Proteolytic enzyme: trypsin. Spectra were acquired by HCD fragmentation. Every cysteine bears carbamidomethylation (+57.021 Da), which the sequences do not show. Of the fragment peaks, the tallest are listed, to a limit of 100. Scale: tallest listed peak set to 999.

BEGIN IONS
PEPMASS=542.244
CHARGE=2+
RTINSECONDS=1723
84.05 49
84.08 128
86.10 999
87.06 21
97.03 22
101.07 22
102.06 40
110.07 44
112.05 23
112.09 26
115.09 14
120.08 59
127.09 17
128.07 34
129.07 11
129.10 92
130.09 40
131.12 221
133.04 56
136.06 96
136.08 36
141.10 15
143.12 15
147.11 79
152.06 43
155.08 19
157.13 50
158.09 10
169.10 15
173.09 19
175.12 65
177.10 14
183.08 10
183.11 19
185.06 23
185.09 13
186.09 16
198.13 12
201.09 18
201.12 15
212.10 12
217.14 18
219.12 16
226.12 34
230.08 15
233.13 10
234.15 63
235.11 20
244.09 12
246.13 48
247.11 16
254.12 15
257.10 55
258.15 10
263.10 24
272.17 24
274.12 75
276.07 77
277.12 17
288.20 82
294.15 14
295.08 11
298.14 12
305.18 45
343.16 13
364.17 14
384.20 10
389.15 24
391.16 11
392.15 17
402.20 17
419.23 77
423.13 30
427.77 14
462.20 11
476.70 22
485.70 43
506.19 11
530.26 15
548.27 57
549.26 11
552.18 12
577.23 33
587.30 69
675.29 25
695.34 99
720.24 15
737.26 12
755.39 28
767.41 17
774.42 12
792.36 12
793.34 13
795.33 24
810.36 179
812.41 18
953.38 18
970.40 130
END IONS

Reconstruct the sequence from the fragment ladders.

Precursor: m/z 542.244; charge: 2+; neutral mass: 1082.473 Da.

In the y series, reading runs from the C-terminus and begins at water plus a proton (19.018):
y1 147.11: +128.09 = K
y2 234.15: +87.04 = S
y3 305.18: +71.03 = A
y4 419.23: +114.05 = N
y5 548.27: +129.04 = E
y6 695.34: +147.07 = F
y7 810.36: +115.02 = D
y8 970.40: +160.04 = C(+57.02)
Step from the final y ion to the whole peptide (MH+): 113.08 = L/I

b series (read from the N-terminus; start 1.007, a proton):
b2 274.12: +273.11 = tentatively C(+57.02) + L/I, or S + W, order unknown
b3 389.15: +115.03 = D

Calculated mass 1082.470 Da; matched peptide ICDFENASK. Note that the steps do not separate L from I.

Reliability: 0.99
Peak identities: 147.11 -> y1; 234.15 -> y2; 305.18 -> y3; 419.23 -> y4; 548.27 -> y5; 695.34 -> y6; 810.36 -> y7; 970.40 -> y8; 485.70 -> y8++; 274.12 -> b2; 389.15 -> b3; 129.10 -> y1-H2O; 130.09 -> y1-NH3; 402.20 -> y4-NH3; 530.26 -> y5-H2O; 792.36 -> y7-H2O; 793.34 -> y7-NH3; 476.70 -> y8-H2O++; 246.13 -> a2; 158.09 -> int(NA-CO); 186.09 -> int(NA); 244.09 -> int(EN); 263.10 -> int(DF); 276.07 -> int(CD); 277.12 -> int(FE); 391.16 -> int(FEN); 392.15 -> int(DFE); 423.13 -> int(CDF); 462.20 -> int(FENA); 506.19 -> int(DFEN); 552.18 -> int(CDFE); 84.05 -> imm. E-H2O; 84.08 -> imm. K-NH3; 86.10 -> imm. L/I; 87.06 -> imm. N; 102.06 -> imm. E; 120.08 -> imm. F; 133.04 -> imm. C(cam)